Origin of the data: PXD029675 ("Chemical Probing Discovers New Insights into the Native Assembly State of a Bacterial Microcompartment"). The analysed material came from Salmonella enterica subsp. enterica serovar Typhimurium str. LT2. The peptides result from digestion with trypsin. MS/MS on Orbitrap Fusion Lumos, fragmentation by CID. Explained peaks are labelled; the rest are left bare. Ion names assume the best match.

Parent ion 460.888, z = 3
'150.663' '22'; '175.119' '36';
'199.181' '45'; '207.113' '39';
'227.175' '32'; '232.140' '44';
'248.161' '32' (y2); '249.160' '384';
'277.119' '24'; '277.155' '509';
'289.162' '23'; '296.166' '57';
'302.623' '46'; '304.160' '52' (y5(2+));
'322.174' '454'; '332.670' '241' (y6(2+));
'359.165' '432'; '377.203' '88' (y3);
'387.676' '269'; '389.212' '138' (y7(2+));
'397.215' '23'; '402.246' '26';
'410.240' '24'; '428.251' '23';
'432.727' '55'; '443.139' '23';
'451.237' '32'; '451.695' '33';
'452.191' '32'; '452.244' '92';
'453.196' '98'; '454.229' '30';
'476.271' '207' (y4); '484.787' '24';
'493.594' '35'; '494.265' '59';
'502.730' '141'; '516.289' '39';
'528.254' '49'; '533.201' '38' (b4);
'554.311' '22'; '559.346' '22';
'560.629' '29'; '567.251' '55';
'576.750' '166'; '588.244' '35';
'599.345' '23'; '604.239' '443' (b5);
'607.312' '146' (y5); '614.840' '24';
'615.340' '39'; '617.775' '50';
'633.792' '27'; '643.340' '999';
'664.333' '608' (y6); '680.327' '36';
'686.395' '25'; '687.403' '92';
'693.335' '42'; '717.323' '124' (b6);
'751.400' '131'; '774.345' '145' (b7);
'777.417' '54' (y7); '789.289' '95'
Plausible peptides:
- M[+15.9949]QQEALGMVETK | confident, 99%
Mods: oxidation on M1
Matched intensity: 31%
Bonds covered: 7 of 11
Neutral mass: 1379.642 Da
Order not shown by the fragments: M1-E4, T11-K12